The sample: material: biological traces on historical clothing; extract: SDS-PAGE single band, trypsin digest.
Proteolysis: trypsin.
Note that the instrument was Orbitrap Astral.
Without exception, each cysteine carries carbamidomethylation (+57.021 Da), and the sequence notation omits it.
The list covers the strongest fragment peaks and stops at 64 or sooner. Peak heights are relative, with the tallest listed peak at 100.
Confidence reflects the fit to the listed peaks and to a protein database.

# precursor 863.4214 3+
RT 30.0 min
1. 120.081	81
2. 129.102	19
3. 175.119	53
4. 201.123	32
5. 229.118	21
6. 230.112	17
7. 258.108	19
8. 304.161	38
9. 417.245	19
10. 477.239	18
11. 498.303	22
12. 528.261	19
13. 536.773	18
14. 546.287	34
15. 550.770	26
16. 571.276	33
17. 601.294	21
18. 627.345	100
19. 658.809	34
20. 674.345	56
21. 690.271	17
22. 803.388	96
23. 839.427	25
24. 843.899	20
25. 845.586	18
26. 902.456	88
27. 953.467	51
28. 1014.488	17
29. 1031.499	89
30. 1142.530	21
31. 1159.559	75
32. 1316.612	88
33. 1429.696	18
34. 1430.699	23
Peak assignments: 120.081 imm. F, 175.119 y1, 201.123 int VE-CO, 229.118 int VE, 230.112 int QE-CO, 258.108 int QE, 304.161 y2, 417.245 y3, 477.239 b8(2+), 498.303 b4, 546.287 y4, 550.770 b9(2+), 571.276 y9-H2O(2+), 601.294 b10(2+), 627.345 b5, 658.809 b11(2+), 674.345 y5, 690.271 int PDNFTD, 803.388 y6, 839.427 b7, 843.899 b14(2+), 902.456 y7, 953.467 b8, 1031.499 y8, 1142.530 y9-NH3, 1159.559 y9, 1316.612 b11, 1429.696 b12, 1430.699 b12 13C
Peptide: LRVEEPDNFTDIQEVEQEIER
Confidence in the match: 99%
Calculated mass: 2587.2402 Da
Precursor error: +0.8 ppm
Backbone bonds with an ion: 16 of 20
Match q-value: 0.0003
Neutral mass: 2587.242 Da
Stretches of unproven order: L1-E4, P6-D7